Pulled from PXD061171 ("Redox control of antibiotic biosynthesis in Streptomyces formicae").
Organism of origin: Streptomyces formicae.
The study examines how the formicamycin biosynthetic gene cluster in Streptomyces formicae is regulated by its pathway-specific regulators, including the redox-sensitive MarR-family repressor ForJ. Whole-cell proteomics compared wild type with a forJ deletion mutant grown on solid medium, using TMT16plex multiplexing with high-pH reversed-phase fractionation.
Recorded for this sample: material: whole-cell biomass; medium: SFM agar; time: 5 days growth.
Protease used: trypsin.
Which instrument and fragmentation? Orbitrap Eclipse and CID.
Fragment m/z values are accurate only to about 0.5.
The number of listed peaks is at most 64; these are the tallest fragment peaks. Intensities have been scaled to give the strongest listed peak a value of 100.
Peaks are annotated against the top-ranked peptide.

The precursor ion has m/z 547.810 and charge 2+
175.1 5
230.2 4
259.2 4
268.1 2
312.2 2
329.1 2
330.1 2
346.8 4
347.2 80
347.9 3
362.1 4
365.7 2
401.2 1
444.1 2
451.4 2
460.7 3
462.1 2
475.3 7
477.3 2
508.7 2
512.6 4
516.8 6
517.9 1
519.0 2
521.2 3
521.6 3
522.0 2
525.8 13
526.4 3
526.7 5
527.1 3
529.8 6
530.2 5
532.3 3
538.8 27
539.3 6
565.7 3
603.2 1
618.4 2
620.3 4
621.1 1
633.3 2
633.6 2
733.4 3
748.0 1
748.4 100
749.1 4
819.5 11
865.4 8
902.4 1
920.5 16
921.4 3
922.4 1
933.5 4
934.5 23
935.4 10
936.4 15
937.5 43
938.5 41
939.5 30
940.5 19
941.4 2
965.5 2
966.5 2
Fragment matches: 175.1 y1 +R | 347.2 y3 +AT | 620.3 y6 +GTD | 733.4 y7 +L | 362.1 b1 +(tmtpro)-G | 475.3 b2 +L | 532.3 b3 +G | 633.3 b4 +T | 748.4 b5 +D | 819.5 b6 +A | 920.5 b7 +T | 259.2 y2-NH3 | 329.1 y3-H2O | 330.1 y3-NH3 | 538.8 precursor-H2O++ | 621.1 y6 M+1 | 921.4 b7 M+1
ID: (tmtpro)-GLGTDATR
Conf.: 99%
Could also be: nothing close
Intensity explained: 47% | Cleavages seen: 7 of 7 | Taxon: Streptomyces formicae